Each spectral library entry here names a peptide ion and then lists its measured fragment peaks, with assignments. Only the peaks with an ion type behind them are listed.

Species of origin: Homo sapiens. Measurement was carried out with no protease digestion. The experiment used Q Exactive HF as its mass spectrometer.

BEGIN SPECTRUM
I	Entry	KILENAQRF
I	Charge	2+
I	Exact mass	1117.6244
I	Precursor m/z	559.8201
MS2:
84.04 / 44 = imm E-H2O
84.08 / 999 = imm K-NH3
86.10 / 253 = imm L/I
87.06 / 17 = imm N
101.07 / 27 = imm Q
102.06 / 29 = imm E
112.09 / 17 = imm R-NH3
120.08 / 54 = imm F
166.09 / 20 = y1
214.19 / 47 = a2
224.18 / 42 = b2-H2O
225.16 / 34 = b2-NH3
242.19 / 51 = b2
322.19 / 25 = y2
337.26 / 23 = b3-H2O
355.27 / 26 = b3
450.25 / 26 = y3
521.28 / 55 = y4
635.33 / 166 = y5
764.37 / 259 = y6
877.45 / 964 = y7
990.54 / 321 = y8
END SPECTRUM
ID confidence: firm

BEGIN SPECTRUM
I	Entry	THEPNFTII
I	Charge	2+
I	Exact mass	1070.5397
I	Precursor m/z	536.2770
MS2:
86.10 / 999 = imm L/I
110.07 / 34 = imm H
120.08 / 226 = imm F
132.10 / 121 = y1
239.11 / 78 = b2
368.16 / 210 = b3
579.26 / 93 = b5
726.32 / 85 = b6
809.36 / 169 = b7-H2O
827.37 / 77 = b7
END SPECTRUM
ID confidence: firm

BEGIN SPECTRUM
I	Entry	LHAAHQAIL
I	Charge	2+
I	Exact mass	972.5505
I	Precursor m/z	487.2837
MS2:
84.04 / 155 = imm Q-NH3
86.10 / 999 = imm L/I
101.07 / 143 = imm Q
110.07 / 244 = imm H
132.10 / 130 = y1
223.16 / 74 = a2
251.15 / 262 = b2
322.19 / 79 = b3
408.20 / 89 = internal AAHQ
530.28 / 178 = b5
658.34 / 490 = b6
701.38 / 156 = a7
729.38 / 603 = b7
END SPECTRUM
ID confidence: firm